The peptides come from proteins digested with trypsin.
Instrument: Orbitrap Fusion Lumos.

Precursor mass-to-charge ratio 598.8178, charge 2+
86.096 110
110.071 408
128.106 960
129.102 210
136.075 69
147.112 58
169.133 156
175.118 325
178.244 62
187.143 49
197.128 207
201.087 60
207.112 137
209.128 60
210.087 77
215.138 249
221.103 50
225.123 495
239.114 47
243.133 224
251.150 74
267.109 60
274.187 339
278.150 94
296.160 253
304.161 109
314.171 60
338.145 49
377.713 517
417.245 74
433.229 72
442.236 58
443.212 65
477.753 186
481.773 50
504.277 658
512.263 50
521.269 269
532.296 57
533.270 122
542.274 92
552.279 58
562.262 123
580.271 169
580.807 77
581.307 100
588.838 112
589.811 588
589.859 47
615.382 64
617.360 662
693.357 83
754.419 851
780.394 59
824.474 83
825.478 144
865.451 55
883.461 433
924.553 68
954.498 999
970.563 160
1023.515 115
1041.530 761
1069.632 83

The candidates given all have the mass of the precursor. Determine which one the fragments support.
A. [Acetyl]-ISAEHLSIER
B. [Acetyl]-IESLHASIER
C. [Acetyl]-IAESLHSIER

Best fit: A

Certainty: probable, 85%
Identified fragments: 86.10 Imm-L/I, 110.07 Imm-H, 128.11 a1, 175.12 y1, 201.09 internal-AE, 215.14 a2, 225.12 b2-H2O, 239.11 internal-EH-CO, 243.13 b2, 251.15 internal-HL, 267.11 internal-EH, 296.16 b3-H2O, 304.16 y2, 314.17 b3, 338.15 internal-AEH, 377.71 y6++, 417.25 y3, 433.23 y7-H2O++, 442.24 y7++, 443.21 b4, 477.75 y8++, 504.28 y4, 512.26 y9-H2O++, 521.27 y9++, 552.28 a5, 562.26 b5-H2O, 580.27 b5, 589.81 parent-H2O++, 617.36 y5, 693.36 b6, 754.42 y6, 780.39 b7, 865.45 y7-H2O, 883.46 y7, 954.50 y8, 1023.52 y9-H2O, 1041.53 y9